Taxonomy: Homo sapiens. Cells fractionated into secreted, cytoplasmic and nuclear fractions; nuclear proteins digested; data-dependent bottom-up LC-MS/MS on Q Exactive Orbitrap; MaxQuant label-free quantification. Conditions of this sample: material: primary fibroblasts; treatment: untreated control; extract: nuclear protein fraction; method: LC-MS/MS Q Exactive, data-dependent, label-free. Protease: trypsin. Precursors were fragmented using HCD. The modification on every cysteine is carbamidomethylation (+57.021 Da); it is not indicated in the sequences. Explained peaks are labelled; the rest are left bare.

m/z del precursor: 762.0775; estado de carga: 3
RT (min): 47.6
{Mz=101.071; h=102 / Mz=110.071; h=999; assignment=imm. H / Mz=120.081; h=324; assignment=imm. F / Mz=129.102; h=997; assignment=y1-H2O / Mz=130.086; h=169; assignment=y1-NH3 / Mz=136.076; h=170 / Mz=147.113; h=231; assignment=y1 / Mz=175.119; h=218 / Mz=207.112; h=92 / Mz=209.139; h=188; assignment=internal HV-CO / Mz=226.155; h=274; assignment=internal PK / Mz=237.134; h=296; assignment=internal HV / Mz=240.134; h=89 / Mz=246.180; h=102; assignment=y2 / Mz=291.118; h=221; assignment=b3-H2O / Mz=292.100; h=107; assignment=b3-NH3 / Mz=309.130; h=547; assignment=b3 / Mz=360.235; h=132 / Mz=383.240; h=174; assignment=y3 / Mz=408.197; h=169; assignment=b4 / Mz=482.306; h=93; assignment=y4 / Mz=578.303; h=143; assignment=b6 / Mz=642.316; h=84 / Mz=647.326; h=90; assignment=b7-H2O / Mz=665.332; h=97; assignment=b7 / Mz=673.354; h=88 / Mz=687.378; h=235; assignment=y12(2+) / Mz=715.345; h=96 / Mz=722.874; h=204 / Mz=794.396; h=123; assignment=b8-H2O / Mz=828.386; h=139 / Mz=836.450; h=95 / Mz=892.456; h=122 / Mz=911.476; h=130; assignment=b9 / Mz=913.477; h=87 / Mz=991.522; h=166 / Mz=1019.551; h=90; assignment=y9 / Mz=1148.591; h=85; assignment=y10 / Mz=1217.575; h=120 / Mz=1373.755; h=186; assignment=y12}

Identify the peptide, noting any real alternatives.
NGHVGISFVPKETGEHLVHVK
Probability correct: 99%

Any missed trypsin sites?
The enzyme failed to cut after K11, giving a count of 1.

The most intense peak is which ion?
mz=110.071; ion=imm. H; description=the immonium ion of histidine